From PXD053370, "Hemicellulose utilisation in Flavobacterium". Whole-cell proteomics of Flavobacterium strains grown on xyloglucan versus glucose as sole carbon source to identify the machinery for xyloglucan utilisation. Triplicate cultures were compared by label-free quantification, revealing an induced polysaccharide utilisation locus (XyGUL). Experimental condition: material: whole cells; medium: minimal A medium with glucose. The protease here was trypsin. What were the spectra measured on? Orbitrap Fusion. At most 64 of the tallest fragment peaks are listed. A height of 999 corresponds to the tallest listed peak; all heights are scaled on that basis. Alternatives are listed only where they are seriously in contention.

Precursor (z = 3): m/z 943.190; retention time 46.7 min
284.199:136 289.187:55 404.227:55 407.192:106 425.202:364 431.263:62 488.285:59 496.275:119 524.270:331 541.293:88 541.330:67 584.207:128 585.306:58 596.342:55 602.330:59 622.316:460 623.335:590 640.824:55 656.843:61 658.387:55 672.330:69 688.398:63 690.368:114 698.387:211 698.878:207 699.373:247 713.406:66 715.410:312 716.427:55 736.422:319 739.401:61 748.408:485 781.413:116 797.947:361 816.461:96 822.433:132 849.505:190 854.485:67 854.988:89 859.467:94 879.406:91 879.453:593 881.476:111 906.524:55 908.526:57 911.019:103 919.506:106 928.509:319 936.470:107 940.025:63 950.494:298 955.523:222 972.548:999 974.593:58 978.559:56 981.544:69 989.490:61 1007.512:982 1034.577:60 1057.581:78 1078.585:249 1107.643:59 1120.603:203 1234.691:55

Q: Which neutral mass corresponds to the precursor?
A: The calculation (m/z − 1.00728) × 3 returns 2826.548 Da.

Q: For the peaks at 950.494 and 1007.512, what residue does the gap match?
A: The gap amounts to 57.018; the matching residue is glycine (G) at residue mass 57.021.

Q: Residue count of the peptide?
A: It contains 29 residues.

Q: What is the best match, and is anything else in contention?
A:
1) GLLFGNITGVPPTEVVILGAGTVGEFAAK | 99%

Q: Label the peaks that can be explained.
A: b3 284.20; y3 289.19; PPTE internal 425.20; b4 431.26; b5 488.29; PPTEV internal 524.27; b6-NH3 585.31; b6 602.33; y6 622.32; PPTEVV internal 623.34; b7-NH3 698.39; b7 715.41; b8 816.46; y8 822.43; y9 879.45; y19-H2O++ 919.51; y19++ 928.51; y10 950.49; b10-NH3 955.52; b10 972.55; y11-H2O 989.49; y11 1007.51; y12 1120.60

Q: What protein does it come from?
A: alanine dehydrogenase (SAMN02927916_2078, A0ABY0LNL3, Flavobacterium anhuiense), residues 185 to 213 (shared; other genes: 2).